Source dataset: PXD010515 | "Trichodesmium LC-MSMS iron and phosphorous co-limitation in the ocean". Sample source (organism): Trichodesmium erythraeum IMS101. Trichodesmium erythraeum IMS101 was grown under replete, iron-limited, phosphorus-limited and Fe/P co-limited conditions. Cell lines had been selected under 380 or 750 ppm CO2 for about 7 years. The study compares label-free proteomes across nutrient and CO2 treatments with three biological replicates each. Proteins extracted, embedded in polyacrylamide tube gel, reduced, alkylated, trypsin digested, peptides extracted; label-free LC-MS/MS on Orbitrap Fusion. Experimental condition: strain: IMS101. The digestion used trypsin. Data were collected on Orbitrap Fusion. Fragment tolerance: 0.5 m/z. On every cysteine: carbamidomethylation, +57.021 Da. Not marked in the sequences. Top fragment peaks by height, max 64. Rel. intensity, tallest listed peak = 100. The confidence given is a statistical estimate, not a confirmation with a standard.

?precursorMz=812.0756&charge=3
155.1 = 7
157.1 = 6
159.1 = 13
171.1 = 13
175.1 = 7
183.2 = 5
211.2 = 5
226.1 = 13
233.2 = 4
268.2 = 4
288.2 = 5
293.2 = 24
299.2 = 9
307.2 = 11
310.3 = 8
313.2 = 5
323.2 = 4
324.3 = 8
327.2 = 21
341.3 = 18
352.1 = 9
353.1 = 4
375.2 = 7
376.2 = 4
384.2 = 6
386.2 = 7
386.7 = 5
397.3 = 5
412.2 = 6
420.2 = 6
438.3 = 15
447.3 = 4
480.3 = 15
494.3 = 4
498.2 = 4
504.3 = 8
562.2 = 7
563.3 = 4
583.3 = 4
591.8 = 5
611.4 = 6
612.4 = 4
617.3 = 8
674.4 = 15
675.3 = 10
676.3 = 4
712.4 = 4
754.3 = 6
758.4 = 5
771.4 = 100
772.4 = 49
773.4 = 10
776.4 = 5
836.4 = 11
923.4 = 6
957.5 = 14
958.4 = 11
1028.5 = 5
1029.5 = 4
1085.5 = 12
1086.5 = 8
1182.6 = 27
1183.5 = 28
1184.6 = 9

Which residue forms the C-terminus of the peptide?
That is arginine (R).

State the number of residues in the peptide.
Its length is 22 residues.

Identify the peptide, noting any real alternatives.
FGM(+15.99)PILTFIDTPGAWPGIEAER 0.99

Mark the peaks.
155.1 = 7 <?>
157.1 = 6 <y1-H2O>
159.1 = 13 <Imm-W>
171.1 = 13 <?>
175.1 = 7 <y1>
183.2 = 5 <?>
211.2 = 5 <?>
226.1 = 13 <?>
233.2 = 4 <?>
268.2 = 4 <?>
288.2 = 5 <?>
293.2 = 24 <?>
299.2 = 9 <?>
307.2 = 11 <?>
310.3 = 8 <?>
313.2 = 5 <?>
323.2 = 4 <?>
324.3 = 8 <?>
327.2 = 21 <?>
341.3 = 18 <?>
352.1 = 9 <b3>
353.1 = 4 <?>
375.2 = 7 <y3>
376.2 = 4 <?>
384.2 = 6 <?>
386.2 = 7 <y7^2>
386.7 = 5 <?>
397.3 = 5 <?>
412.2 = 6 <?>
420.2 = 6 <?>
438.3 = 15 <?>
447.3 = 4 <?>
480.3 = 15 <?>
494.3 = 4 <?>
498.2 = 4 <?>
504.3 = 8 <y4>
562.2 = 7 <b5>
563.3 = 4 <?>
583.3 = 4 <?>
591.8 = 5 <y11^2>
611.4 = 6 <?>
612.4 = 4 <?>
617.3 = 8 <y5>
674.4 = 15 <y6>
675.3 = 10 <?>
676.3 = 4 <?>
712.4 = 4 <?>
754.3 = 6 <y7-NH3>
758.4 = 5 <b7-H2O>
771.4 = 100 <y7>
772.4 = 49 <y7+i>
773.4 = 10 <?>
776.4 = 5 <b7>
836.4 = 11 <?>
923.4 = 6 <b8>
957.5 = 14 <y8>
958.4 = 11 <?>
1028.5 = 5 <y9>
1029.5 = 4 <y9+i>
1085.5 = 12 <y10>
1086.5 = 8 <y10+i>
1182.6 = 27 <y11>
1183.5 = 28 <?>
1184.6 = 9 <?>

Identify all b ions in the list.
b3, b5, b7 and b8.

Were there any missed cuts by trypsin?
No missed sites.

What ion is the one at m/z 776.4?
mz=776.4; ion=b7; description=the first 7 residues (FGMPILT), charge 1+

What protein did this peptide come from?
Acetyl-coenzyme A carboxylase carboxyl transferase subunit alpha (accA, Q117H3), residues 155 to 176.